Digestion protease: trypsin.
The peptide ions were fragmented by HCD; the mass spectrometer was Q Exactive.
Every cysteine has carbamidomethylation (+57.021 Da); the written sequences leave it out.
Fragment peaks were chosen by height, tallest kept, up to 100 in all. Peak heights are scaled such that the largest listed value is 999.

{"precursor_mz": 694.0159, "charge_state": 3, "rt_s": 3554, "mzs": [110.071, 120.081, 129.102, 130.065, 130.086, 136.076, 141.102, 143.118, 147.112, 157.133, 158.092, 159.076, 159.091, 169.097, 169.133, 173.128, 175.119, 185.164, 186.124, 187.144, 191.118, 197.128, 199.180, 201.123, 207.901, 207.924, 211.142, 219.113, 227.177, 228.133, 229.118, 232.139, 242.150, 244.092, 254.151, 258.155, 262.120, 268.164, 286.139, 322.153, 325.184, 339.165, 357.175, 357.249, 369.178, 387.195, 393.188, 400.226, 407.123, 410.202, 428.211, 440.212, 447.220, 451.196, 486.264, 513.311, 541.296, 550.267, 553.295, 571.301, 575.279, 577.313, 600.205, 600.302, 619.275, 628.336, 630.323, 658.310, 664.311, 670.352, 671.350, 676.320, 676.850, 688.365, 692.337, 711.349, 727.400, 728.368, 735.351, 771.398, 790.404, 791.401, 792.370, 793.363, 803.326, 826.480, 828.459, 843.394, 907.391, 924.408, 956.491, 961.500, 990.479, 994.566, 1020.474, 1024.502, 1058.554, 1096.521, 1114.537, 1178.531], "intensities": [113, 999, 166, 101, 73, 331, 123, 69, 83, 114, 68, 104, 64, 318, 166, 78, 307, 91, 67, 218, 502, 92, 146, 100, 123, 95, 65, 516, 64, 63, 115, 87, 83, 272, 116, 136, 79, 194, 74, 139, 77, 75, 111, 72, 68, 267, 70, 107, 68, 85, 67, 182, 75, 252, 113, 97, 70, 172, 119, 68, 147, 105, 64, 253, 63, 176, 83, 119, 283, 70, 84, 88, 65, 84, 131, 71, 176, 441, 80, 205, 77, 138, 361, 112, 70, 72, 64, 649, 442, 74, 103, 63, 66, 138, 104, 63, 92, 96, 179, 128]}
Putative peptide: FALN[Deamidated]GALTIGTLDGANVEM[Oxidation]R
Posterior probability: 0.95
Modifications: deamidation on N4 and oxidation on M19
Matched intensity: 48%
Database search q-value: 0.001
Order not fixed by the main ion series: F1-A2, L3-N4, G5-A6, T8-I9, G10-T11
Assignments:
ion	m/z
immonium F	120.081
y8-CH4SO	843.394
b2	219.113
a2	191.118
y8	907.391
y7-CH4SO	728.368
y7	792.370
y1	175.119
y5	664.311
internal-N[Deamidated]GA	244.092
y3-CH4SO	387.195
y3	451.196
b8-H2O	771.398
y4	550.267
b6	575.279
y2	322.153
y2-CH4SO	258.155
y11	1178.531
y4-CH4SO	486.264
internal-ALN[Deamidated]G	357.175
y9	1020.474
b7-NH3	671.350
b7	688.365
internal-GAL	242.150
y6	735.351
b4	447.220
internal-LN[Deamidated]G	286.139
b7-H2O	670.352
y1-NH3	158.092